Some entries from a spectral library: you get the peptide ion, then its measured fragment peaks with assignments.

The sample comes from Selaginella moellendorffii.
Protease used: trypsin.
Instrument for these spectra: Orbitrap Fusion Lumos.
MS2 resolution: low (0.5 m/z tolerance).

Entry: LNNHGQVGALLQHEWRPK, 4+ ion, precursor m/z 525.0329
324.26	3	?
343.33	3	?
359.89	8	?
368.36	14	?
371.20	3	?
373.66	5	?
403.19	4	?
427.03	4	?
432.65	6	?
437.70	4	?
440.20	4	?
445.98	6	?
478.97	9	?
488.68	4	?
489.47	3	?
490.60	3	?
493.30	9	?
499.46	3	?
502.11	5	?
503.11	7	?
505.04	6	?
506.63	3	?
510.06	3	?
511.18	4	?
512.54	3	?
513.65	16	?
515.78	20	?
516.68	23	?
544.59	3	?
547.67	11	?
551.40	3	?
553.46	9	?
573.91	4	?
586.28	6	?
602.96	34	?
604.12	24	?
613.29	4	?
615.56	8	?
618.59	9	?
624.23	29	y(16)+++
624.92	15	?
637.78	3	?
639.63	21	y(10)++
640.55	7	?
650.49	9	?
651.37	8	?
655.91	4	?
656.88	20	?
657.70	6	?
659.71	9	?
662.44	77	y(17)+++
663.34	6	?
664.52	8	?
665.89	18	?
666.57	8	?
668.20	100	y(11)++
669.14	15	?
678.88	3	?
680.16	25	?
686.42	4	?
688.07	68	?
691.69	3	?
717.75	27	y(12)++
718.64	7	?
Probability: 99%

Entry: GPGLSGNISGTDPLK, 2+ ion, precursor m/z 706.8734
357.38	7	y(3)
503.36	9	?
570.15	5	?
571.47	6	?
598.47	9	?
604.52	9	?
608.90	6	?
621.64	11	?
630.59	7	y(6)
634.88	6	?
635.74	6	?
641.08	9	?
644.86	8	?
657.91	5	?
661.40	7	?
669.55	5	?
671.71	6	?
673.84	6	?
674.83	7	?
676.51	8	?
678.50	5	?
679.56	16	b(8)-NH3
680.52	6	b(8)-NH3 isotope
682.45	6	?
685.40	11	?
686.43	13	?
688.73	27	?
689.59	25	?
690.79	8	?
692.56	10	?
693.73	9	?
694.62	16	?
695.73	11	?
696.36	10	?
697.33	39	?
698.22	55	precursor-H2O++
699.19	6	?
717.57	21	y(7)
718.64	6	y(7) isotope
810.82	8	?
816.65	15	?
821.53	5	?
830.87	8	y(8)
844.60	13	?
845.52	12	?
867.70	6	?
895.34	34	?
896.11	7	?
911.73	8	?
923.76	6	b(11)-H2O
929.77	8	?
944.77	5	y(9)
949.88	6	?
951.90	13	?
952.88	9	?
960.88	100	?
961.72	31	?
1000.83	8	?
1001.84	16	y(10)
1002.78	7	y(10) isotope
1056.79	21	b(12)
1057.68	5	b(12) isotope
1088.80	33	y(11)
1089.74	14	y(11) isotope
Probability: 99%

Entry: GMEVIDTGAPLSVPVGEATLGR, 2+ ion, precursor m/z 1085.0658
517.48	3	y(5)
646.47	4	y(6)
703.64	6	y(7)
743.55	4	?
746.53	4	b(7)
761.53	5	?
802.90	3	y(8)
803.62	6	b(8)
838.45	3	?
846.64	3	a(9)
856.61	19	b(9)-H2O
857.55	10	b(9)-H2O isotope
874.59	31	b(9)
875.60	14	b(9) isotope
877.47	3	y(18)++
899.76	84	y(9)
900.77	35	y(9) isotope
901.82	5	?
943.79	3	a(10)
998.85	12	y(10)
999.85	4	y(10) isotope
1025.65	5	?
1027.59	3	?
1040.59	3	?
1041.48	4	?
1042.53	4	?
1043.69	5	?
1044.86	5	?
1047.94	3	?
1054.43	4	?
1055.76	4	?
1058.06	3	?
1063.71	4	?
1064.94	5	?
1065.97	3	?
1066.94	6	?
1067.85	11	y(11)-H2O
1069.03	5	y(11)-H2O isotope
1070.87	3	?
1115.97	3	?
1122.04	3	?
1153.93	3	b(12)-H2O
1155.06	3	b(12)-H2O isotope
1171.70	8	b(12)
1172.83	3	b(12) isotope
1198.98	4	y(12)
1234.86	6	?
1252.91	18	b(13)-H2O
1253.87	9	b(13)-H2O isotope
1270.93	29	b(13)
1271.98	13	b(13) isotope
1279.13	4	?
1296.06	100	y(13)
1297.00	66	y(13) isotope
1298.09	10	?
1367.04	11	y(14)
1368.06	7	?
1424.08	17	y(15)
1425.05	10	y(15) isotope
1525.18	9	y(16)
1526.12	9	y(16) isotope
1640.16	10	y(17)
1641.22	8	y(17) isotope
1938.50	4	?
Probability: 99%

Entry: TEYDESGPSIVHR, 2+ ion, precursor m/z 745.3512
411.36	24	y(3)
620.28	9	b(5)-H2O
621.37	11	?
626.06	12	?
630.48	73	y(11)++
631.87	14	?
638.37	18	b(5)
655.39	9	?
658.08	9	?
661.29	11	?
662.48	11	?
673.41	14	?
677.40	11	?
678.95	12	?
691.65	14	?
694.54	9	?
705.35	14	?
707.70	12	?
708.72	52	y(6)
709.58	25	y(6) isotope
710.66	16	?
713.68	9	?
714.96	19	?
717.75	27	?
718.92	32	?
720.52	16	?
721.80	23	?
722.70	13	?
723.73	15	?
726.67	55	?
727.61	69	?
728.75	15	?
729.80	10	?
730.73	26	?
732.86	29	?
734.07	36	?
735.69	52	?
736.65	100	precursor-H2O++
760.58	10	?
765.64	41	y(7)
766.78	22	y(7) isotope
780.67	9	?
782.53	10	b(7)
784.23	9	?
835.75	15	?
838.71	10	?
840.42	16	?
852.60	51	y(8)
853.66	21	y(8) isotope
855.63	14	?
871.94	14	?
894.34	11	?
897.19	10	?
939.34	9	?
981.79	18	y(9)
982.74	16	?
1061.90	10	?
1062.95	12	?
1079.69	11	b(10)
1096.74	33	y(10)
1097.81	11	y(10) isotope
1129.58	11	?
1315.87	31	b(12)
1316.84	13	b(12) isotope
Probability: 99%